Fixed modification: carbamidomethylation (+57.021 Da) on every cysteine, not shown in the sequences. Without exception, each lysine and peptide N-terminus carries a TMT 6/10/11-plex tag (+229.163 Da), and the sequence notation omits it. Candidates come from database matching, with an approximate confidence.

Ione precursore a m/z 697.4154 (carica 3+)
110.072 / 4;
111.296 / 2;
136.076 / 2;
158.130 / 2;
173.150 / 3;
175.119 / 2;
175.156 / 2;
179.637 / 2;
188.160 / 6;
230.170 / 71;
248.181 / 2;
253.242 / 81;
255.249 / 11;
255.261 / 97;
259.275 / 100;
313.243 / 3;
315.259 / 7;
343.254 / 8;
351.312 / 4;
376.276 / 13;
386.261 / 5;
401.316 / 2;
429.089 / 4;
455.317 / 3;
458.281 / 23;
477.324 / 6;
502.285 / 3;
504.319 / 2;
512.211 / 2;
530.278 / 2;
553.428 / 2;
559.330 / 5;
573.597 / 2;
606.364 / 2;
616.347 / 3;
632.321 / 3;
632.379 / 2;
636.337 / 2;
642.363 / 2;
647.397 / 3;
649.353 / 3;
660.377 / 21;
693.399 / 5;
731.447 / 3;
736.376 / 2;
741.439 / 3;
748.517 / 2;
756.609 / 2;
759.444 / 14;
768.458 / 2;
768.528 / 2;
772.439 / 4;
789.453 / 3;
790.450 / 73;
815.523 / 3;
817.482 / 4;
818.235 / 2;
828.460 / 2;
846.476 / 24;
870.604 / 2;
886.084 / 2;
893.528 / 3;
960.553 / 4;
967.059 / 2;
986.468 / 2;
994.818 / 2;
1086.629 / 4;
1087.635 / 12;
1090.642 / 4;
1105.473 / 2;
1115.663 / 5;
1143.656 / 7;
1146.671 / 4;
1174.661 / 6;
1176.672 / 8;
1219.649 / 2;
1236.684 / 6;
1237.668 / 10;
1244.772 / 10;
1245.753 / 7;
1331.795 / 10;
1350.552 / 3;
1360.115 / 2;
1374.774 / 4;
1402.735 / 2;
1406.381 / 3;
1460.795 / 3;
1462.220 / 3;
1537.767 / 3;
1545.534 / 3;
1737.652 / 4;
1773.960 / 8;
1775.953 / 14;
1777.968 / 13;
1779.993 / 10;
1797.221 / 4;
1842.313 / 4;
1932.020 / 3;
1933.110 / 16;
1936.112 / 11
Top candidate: IDTTVSPKPSETK, 99%
Modifications: only the fixed ones; Molecular formula: C84[13C]12H163N18[15N]3O29; Monoisotopic mass: 2089.2239 Da; Mass error: +0.2 ppm; Intensity explained: 34%
Peak assignments: 230.170 = tag ion; 315.259 = a1; 343.254 = b1; 376.276 = y1; 458.281 = b2; 477.324 = y2; 559.330 = b3; 606.364 = y3; 632.379 = a4; 642.363 = b4-H2O; 660.377 = b4; 693.399 = y4; 731.447 = a5; 741.439 = b5-H2O; 759.444 = b5; 772.439 = y5-H2O; 790.450 = y5; 828.460 = b6-H2O; 846.476 = b6; 1244.772 = y7; 1331.795 = y8

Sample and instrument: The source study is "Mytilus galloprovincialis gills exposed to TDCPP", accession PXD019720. The material is from Mytilus galloprovincialis. For digestion, trypsin was used. Acquired on LTQ Orbitrap Elite.